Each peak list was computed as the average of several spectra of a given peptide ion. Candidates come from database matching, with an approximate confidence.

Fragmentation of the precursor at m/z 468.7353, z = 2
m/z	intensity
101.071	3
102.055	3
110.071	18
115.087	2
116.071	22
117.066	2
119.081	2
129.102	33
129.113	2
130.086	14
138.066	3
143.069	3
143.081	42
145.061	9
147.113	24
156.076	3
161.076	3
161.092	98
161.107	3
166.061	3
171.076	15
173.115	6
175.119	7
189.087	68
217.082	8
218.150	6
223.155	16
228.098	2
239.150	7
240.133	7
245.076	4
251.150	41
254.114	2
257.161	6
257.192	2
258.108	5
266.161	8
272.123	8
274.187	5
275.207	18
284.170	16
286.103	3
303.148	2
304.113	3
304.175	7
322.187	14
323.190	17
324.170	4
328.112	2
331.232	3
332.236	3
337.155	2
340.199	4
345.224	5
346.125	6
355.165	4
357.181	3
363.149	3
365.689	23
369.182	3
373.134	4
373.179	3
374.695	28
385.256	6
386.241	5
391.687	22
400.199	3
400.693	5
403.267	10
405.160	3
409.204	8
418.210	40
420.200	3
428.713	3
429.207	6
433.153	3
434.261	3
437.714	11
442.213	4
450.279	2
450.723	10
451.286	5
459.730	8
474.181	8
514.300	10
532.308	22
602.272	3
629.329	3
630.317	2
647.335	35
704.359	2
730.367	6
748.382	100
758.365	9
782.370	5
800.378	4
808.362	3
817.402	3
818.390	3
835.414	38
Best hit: TSTDEQKK
Probability correct: 99%
PTMs: none
Molecular formula: C37H65N11O17
Theoretical neutral mass: 935.4560 Da
Intensity explained: 62%
Bonds covered: 7 of 7
From protein: Serine/threonine kinase YeaG (yeaG, P0ACY3)
Peak labels:
ion	m/z
y6	748.38
a2	161.09
b2	189.09
y7++	418.21
y7	835.41
y5	647.34
y1-H2O	129.10
y6++	374.70
y1	147.11
y6-H2O++	365.69
y4	532.31
y2	275.21
b2-H2O	171.08
y1-NH3	130.09
y3	403.27
y4-H2O	514.30
b3-H2O	272.12
y7-H2O++	409.20
int(TD)	217.08
parent-H2O++	459.73
int(TDEQ)	474.18
y6-H2O	730.37
int(TDE)	346.13
y3-H2O	385.26
int(QK)	257.16
int(EQ)	258.11
y3-NH3	386.24
int(DEQ)	373.13
int(DE)	245.08
y5++	324.17
Imm-Q	101.07
y7-H2O	817.40
Imm-E	102.06
b4	405.16
y7-NH3	818.39
int(STD-H2O)	286.10
y5-H2O	629.33
int(STD)	304.11
int(STDE)	433.15
y2-H2O	257.19
int(TDE-H2O)	328.11

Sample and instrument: Taxonomy: Escherichia coli. Fragmentation: HCD.